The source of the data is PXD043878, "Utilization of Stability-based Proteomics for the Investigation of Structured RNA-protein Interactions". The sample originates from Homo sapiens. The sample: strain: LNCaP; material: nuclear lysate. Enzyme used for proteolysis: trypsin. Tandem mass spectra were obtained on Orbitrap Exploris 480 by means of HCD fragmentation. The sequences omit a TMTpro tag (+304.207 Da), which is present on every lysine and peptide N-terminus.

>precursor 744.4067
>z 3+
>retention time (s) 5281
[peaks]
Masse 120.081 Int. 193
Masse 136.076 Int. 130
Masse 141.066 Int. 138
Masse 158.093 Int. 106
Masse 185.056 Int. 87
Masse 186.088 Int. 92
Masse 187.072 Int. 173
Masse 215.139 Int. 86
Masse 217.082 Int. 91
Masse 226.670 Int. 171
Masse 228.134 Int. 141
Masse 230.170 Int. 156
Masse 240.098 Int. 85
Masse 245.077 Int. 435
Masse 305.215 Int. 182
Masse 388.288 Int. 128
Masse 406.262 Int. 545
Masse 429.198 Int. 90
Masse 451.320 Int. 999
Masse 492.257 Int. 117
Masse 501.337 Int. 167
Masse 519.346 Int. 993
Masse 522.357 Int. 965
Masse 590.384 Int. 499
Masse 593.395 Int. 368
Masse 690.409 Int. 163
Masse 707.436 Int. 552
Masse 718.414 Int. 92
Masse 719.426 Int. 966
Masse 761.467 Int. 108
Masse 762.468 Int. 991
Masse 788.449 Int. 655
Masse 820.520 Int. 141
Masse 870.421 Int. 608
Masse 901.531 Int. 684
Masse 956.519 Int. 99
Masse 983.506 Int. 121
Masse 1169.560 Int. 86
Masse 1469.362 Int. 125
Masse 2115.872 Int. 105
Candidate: TIAEC(+47.98)LADELINAAK
Confidence: 0.90
Elemental formula: C83[13C]14H165N19[15N]4O33S
Calculated mass: 2230.2012 Da
Share of listed intensity explained: 67%
Backbone bonds with an ion: 12 of 14
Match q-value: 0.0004
Source protein: Small ribosomal subunit protein uS7 (RPS5, P46782)
Taxon: Homo sapiens
Measured neutral mass: 2230.198 Da
Assigned peaks: [(451.320, "y(1)"), (519.346, "b(2)"), (719.426, "b(4)"), (522.357, "y(2)"), (870.421, "b(5)"), (707.436, "y(4)"), (406.262, "b(1)"), (590.384, "b(3)"), (245.077, "internal DE"), (593.395, "y(3)"), (305.215, "whole tag"), (187.072, "internal AD"), (501.337, "b(2)-H2O"), (690.409, "y(4)-NH3"), (820.520, "y(5)"), (228.134, "internal IN"), (983.506, "b(6)"), (158.093, "internal NA-CO"), (186.088, "internal NA"), (217.082, "internal DE-CO"), (429.198, "internal LADE"), (1169.560, "b(8)")]